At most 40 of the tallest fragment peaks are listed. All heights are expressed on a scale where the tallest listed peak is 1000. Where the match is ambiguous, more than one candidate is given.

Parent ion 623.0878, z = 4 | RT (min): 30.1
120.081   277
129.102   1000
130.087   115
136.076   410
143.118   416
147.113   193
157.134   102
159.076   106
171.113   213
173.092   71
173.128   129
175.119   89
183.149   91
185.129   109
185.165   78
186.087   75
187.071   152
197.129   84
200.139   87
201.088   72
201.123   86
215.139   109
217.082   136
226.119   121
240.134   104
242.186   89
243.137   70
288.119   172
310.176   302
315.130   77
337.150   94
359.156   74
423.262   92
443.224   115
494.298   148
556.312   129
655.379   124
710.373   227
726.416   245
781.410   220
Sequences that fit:
1. AVIKENAIENKVVNGEASEALYK, 90%
Theoretical neutral mass: 2488.3173 Da | Precursor mass error: +1.9 ppm | Bonds covered: 9 of 22 | Residues the ladder does not order: A1-V2, I3-N6, I8-E16, S18-E19
Fragment ions:
y1-H2O: 129.102
y1-NH3: 130.087
Imm-Y: 136.076
a2: 143.118
y1: 147.113
AI-CO internal: 157.134
AS internal: 159.076
b2: 171.113
EA-CO internal: 173.092
AI internal: 185.129
NA internal: 186.087
GE internal: 187.071
EA internal: 201.088
SE internal: 217.082
IK internal: 242.186
EAS internal: 288.119
y2: 310.176
ENA internal: 315.130
ASEA internal: 359.156
y3: 423.262
KENA internal: 443.224
y4: 494.298
b6: 655.379
y6: 710.373
b7: 726.416
y7: 781.410

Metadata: Proteolytic enzyme: trypsin. Data acquired on Q Exactive.